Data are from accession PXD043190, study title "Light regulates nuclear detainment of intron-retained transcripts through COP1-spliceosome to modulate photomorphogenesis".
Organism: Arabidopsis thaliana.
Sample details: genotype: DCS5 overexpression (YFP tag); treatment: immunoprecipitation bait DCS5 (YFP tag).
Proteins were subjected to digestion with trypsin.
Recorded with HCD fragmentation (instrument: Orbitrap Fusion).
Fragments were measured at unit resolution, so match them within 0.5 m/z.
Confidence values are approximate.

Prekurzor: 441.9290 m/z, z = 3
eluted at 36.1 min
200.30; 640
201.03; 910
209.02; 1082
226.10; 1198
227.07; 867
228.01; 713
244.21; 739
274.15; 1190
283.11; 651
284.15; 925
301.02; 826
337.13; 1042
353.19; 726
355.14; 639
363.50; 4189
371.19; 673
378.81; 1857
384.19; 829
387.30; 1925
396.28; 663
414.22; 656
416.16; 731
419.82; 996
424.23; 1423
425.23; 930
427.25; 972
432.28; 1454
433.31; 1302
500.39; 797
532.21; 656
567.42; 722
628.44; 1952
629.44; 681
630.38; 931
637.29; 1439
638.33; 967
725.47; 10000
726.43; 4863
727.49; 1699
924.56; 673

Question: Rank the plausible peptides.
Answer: GDQVAKPGAIIVR, probability 99%

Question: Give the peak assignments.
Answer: y2 at 274.15 | y3 at 387.30 | y4 at 500.39 | y6 at 628.44 | y7 at 725.47 | y7++ at 363.50 | y8++ at 427.25 | y9 at 924.56 | b3 at 301.02 | b3-H2O at 283.11 | b3-NH3 at 284.15 | y6 M+1 at 629.44 | y7 M+1 at 726.43

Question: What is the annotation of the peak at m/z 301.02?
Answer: m/z 301.02 is assigned as b3, that is, the first 3 residues (GDQ), charge 1+.

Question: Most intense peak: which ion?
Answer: At m/z 725.47 the ion is y7, which denotes the last 7 residues (PGAIIVR), charge 1+.

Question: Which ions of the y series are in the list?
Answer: y2, y3, y4, y6, y7, y8 and y9.

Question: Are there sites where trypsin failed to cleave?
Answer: Zero missed sites.